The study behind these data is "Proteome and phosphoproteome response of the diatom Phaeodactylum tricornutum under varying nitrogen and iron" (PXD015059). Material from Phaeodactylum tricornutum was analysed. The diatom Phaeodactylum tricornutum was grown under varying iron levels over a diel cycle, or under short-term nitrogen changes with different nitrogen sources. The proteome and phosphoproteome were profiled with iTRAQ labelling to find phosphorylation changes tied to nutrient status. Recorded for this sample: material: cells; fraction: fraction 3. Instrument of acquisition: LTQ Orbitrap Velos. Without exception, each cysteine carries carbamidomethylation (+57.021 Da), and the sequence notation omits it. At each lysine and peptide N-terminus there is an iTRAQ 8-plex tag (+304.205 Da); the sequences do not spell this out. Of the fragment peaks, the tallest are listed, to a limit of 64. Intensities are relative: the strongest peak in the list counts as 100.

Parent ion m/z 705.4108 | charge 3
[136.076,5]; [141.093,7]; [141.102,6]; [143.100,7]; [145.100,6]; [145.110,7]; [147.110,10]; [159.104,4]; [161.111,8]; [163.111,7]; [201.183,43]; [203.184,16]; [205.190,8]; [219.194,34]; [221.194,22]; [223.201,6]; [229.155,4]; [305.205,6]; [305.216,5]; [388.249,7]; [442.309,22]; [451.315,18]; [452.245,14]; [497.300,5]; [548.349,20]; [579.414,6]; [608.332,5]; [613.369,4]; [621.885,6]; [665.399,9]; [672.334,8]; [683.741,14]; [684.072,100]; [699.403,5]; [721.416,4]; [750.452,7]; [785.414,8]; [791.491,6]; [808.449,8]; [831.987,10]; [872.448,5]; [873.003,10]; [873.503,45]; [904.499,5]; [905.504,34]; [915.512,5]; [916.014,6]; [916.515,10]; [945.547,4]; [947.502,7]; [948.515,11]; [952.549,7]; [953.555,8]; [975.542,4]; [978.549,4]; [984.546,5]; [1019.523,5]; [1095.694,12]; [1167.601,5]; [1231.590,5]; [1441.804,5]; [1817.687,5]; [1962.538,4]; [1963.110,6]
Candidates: {"M(ox)YGISFPDKK": 0.99}
PTMs: oxidation on M1 | Elemental formula: C76[13C]21H156N21[15N]3O25S
What each peak is:
- p-CH4SO(3+), 684.072
- y2(2+), 442.309
- y4(2+), 548.349
- y1, 451.315
- b1, 452.245
- y4, 1095.694
- y9(2+), 831.987
- y6(2+), 665.399
- b4, 785.414
- b5-CH4SO, 808.449
- b3, 672.334
- y8(2+), 750.452
- y5(2+), 621.885
- b8, 1231.590
- b5, 872.448
- b6, 1019.523
- b3-CH4SO, 608.332
- b8-CH4SO, 1167.601
- p-H2O(3+), 699.403
- imm. Y, 136.076
- tag ion, 305.216
- b4-CH4SO, 721.416
- y5-NH3(2+), 613.369